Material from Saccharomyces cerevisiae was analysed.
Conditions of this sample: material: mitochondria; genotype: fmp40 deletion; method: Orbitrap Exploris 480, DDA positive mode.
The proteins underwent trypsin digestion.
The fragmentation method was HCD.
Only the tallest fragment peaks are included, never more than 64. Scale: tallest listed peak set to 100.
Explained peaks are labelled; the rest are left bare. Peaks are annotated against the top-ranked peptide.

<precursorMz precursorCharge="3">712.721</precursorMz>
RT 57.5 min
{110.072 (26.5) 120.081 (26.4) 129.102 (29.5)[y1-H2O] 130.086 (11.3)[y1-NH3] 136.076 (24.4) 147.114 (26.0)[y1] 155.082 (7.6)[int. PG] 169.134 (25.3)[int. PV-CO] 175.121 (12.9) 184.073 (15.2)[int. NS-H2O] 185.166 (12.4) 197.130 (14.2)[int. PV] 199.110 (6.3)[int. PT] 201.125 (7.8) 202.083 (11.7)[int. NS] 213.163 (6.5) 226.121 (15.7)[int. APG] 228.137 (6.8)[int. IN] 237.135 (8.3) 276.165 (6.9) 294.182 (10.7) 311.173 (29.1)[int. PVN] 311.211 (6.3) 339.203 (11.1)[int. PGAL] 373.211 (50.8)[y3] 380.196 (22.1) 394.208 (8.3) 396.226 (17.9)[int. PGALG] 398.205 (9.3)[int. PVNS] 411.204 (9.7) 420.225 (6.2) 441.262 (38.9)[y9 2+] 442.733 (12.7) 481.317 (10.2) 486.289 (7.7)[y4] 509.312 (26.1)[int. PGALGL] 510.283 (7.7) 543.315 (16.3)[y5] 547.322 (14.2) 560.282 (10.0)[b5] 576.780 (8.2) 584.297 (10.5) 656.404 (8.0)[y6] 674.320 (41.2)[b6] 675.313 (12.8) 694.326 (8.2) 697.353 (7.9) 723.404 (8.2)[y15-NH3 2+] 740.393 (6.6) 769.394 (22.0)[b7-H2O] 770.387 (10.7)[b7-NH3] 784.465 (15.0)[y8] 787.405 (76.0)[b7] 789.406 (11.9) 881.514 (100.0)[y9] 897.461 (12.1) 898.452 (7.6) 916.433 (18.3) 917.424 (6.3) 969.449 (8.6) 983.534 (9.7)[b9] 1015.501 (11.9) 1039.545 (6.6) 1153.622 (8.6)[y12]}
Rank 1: M(ox)PTTINIPVNSAPGALGLPEK
Probability correct: 99%
Mods: oxidation on M1
Elemental formula: C94H158N24O30S
Intensity explained: 65%
Organism: Saccharomyces cerevisiae
Observed mass: 2135.141 Da
Order taken from the database: M1-I5, P8-V9, N10-A12, G14-A15, P19-E20